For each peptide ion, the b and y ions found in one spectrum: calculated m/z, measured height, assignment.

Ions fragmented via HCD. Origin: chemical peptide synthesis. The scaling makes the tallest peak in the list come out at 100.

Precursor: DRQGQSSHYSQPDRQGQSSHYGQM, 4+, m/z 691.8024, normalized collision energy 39
150.058 15 y1
272.135 12 b2
278.117 13 y2
335.138 8 y3
448.702 77 b8++
457.215 9 b4
498.202 8 y4
530.234 31 b9++
573.750 33 b10++
585.274 23 b5
609.942 5 b16+++
635.261 7 y5
637.779 33 b11++
652.628 27 b17+++
672.306 53 b6
681.639 28 b18+++
686.305 28 b12++
710.650 27 b19+++
743.819 7 b13++
745.826 26 y13++
756.336 27 b20+++
759.338 100 b7
821.869 7 b14++
829.698 7 b22+++
853.371 19 y15++
896.397 30 b8
934.903 24 y16++
978.439 6 b17++
1021.955 9 b18++
1065.471 32 b19++

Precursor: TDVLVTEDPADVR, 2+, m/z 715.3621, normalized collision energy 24
175.119 3 y1
217.082 14 b2
274.187 18 y2
316.150 65 b3
429.234 49 b4
501.249 2 y9++
528.303 25 b5
557.304 37 y5
557.791 2 y10++
607.325 2 y11++
629.350 4 b6
672.331 17 y6
758.393 2 b7
801.374 21 y7
873.420 2 b8
902.421 100 y8
1001.490 50 y9
1114.574 20 y10
1213.642 2 y11

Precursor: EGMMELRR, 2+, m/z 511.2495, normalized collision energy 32
175.119 89 y1
187.071 23 b2
287.177 5 y4++
318.112 15 b3
331.220 3 y2
352.697 11 y5++
418.217 15 y6++
444.304 12 y3
446.728 100 y7++
449.152 3 b4
573.347 8 y4
578.195 4 b5
704.387 9 y5
847.380 23 b7
892.449 6 y7